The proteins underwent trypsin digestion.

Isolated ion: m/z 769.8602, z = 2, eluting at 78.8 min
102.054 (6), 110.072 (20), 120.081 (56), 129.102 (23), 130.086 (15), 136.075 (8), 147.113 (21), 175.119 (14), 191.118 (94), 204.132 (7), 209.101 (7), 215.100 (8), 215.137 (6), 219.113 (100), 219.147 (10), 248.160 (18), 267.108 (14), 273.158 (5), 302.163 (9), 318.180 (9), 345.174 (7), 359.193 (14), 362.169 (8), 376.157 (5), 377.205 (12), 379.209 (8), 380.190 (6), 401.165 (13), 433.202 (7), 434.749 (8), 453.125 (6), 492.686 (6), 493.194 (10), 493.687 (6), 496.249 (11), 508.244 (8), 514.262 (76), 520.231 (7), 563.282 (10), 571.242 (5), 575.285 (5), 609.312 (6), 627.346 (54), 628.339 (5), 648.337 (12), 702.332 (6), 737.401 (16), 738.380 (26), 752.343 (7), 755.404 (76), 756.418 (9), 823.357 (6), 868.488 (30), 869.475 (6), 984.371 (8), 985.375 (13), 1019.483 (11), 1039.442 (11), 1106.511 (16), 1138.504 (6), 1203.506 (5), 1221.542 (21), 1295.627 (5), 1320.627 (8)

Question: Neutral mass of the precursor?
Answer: Subtract 1.00728 from the m/z and multiply the result by 2: 1537.706 Da.

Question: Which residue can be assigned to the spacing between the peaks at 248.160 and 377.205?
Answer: The distance between the peaks is 129.045, which fits the residue mass of glutamate (E), 129.043.

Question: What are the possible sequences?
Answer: AFVDSC[Trioxidation]LQLHETK
Conf.: 90%

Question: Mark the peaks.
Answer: 219.113: b2+ | 191.118: a2+ | 755.404: y6+ | 514.262: y4+ | 120.081: immonium F | 627.346: y5+ | 868.488: y7+ | 738.380: y6-NH3+ | 129.102: y1-H2O+ | 1221.542: y10+ | 147.113: y1+ | 110.072: immonium H | 248.160: y2+ | 1106.511: y9+ | 737.401: y6-H2O+ | 130.086: y1-NH3+ | 267.108: internal-HE | 359.193: y3-H2O+ | 377.205: y3+ | 496.249: y4-H2O+ | 1019.483: y8+ | 318.180: b3+ | 379.209: internal-QLH | 434.749: y7++ | 362.169: internal-FVD | 380.190: internal-LHE | 102.054: immonium E | 453.125: internal-VDSC[Trioxidation]

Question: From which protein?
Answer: Long-chain specific acyl-CoA dehydrogenase, mitochondrial (Acadl, P51174), residues 346 to 358.

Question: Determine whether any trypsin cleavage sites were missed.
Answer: No missed cleavages.

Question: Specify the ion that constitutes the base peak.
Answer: m/z 219.113 is b2+: the first 2 residues (AF), charge 1+.

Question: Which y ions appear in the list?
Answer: y1, y2, y3, y4, y5, y6, y7, y8, y9 and y10.